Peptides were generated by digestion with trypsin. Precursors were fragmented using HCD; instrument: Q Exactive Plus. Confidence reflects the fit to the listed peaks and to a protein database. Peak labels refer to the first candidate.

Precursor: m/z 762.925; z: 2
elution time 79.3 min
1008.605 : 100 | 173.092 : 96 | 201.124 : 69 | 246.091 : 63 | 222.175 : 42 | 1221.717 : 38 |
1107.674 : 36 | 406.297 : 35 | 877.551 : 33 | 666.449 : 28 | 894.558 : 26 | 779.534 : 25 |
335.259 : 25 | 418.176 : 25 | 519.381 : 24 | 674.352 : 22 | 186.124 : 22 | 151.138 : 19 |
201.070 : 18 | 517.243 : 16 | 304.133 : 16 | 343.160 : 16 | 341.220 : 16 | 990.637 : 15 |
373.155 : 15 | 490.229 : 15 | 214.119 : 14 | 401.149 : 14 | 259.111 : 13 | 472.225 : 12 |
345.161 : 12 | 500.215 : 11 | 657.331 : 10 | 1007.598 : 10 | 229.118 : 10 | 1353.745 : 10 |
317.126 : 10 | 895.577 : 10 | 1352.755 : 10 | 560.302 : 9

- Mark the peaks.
  151.138 is y1, 222.175 is y2, 335.259 is y3, 406.297 is y4, 519.381 is y5, 666.449 is y6, 779.534 is y7, 894.558 is y8, 1008.605 is y9, 1107.674 is y10, 1221.717 is y11, 1352.755 is y12, 173.092 is b2, 304.133 is b3, 418.176 is b4, 517.243 is b5, 401.149 is b4-NH3, 500.215 is b5-NH3, 186.124 is internal NV-CO, 201.124 is internal DL-CO, 214.119 is internal NV, 229.118 is internal DL, 246.091 is internal MN, 317.126 is internal AMN, 343.160 is internal NDL, 345.161 is internal MNV, 490.229 is internal NDLF

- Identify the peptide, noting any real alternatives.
  TAMNVNDLFLAIAK[+4.0251], almost certain, 99%

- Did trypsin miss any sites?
  It has none.

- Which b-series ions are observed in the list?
  b2, b3, b4 and b5.